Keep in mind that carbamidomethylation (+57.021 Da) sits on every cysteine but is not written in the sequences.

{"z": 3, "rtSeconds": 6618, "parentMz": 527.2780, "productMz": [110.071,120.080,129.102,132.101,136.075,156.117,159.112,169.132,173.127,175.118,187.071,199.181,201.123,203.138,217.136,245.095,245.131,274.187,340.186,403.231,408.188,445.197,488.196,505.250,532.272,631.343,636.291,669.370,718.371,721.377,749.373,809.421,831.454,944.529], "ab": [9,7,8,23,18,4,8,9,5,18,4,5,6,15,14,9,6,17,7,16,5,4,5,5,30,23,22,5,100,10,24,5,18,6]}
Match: IMFPM[+15.9949]IISVEEVR
Confidence: 80%
Other contenders: IM[+15.9949]FPMIISVEEVR (prob. 20%)
Protein match: Phosphoenolpyruvate-protein phosphotransferase (ptsI, P08839)
Species: Escherichia coli
Neutral mass: 1578.812 Da
Annotated peaks, taking the likeliest candidate: 718.371: y6; 532.272: y4; 749.373: b6; 631.343: y5; 636.291: b5; 175.118: y1; 831.454: y7; 274.187: y2; 403.231: y3; 217.136: a2; 721.377: a6; 245.095: int PM[+15.9949]; 120.080: Imm-F; 201.123: int IS; 245.131: b2; 944.529: y8; 173.127: int IS-CO; 505.250: int FPM[+15.9949]I

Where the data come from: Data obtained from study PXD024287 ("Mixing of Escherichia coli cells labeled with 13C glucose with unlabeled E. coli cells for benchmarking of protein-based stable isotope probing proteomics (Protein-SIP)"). Sample from Escherichia coli. Sample conditions: strain: K-12; material: cell pellet; medium: M9 minimal medium with glucose. Cleavage enzyme: trypsin. Setup: Q Exactive Plus, HCD.